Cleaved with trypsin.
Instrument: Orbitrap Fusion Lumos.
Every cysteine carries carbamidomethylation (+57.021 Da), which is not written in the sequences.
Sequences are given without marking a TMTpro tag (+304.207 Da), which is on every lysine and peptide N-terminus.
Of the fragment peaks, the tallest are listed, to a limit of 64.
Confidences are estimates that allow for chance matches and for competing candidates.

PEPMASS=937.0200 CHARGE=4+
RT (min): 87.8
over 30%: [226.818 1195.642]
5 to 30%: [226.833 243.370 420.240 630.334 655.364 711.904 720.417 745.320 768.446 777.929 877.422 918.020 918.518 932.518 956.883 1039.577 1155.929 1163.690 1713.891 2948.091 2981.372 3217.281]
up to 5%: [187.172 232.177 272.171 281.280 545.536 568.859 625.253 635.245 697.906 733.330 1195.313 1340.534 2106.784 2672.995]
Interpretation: DNEVDKILGLEIGADDYITKPFNPR
How sure: 90%
Next best: -
Mods: only the fixed ones
Monoisotopic mass: 3744.0556 Da
Precursor error: -1.2 ppm
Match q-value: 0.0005
Order not shown by the fragments: N2-D5, G9-E11, I12-D15, Y17-I18, T19-K20, P21-N23, P24-R25
Ion assignments:
630.334  y5
720.417  y9++
918.518  b11++ isotope
655.364  b6++
956.883  y20+++
932.518  prec-H2O++++
918.020  b11++
420.240  b1
711.904  b7++
1163.690  y7
777.929  y10++
877.422  b5
768.446  b8++
272.171  y2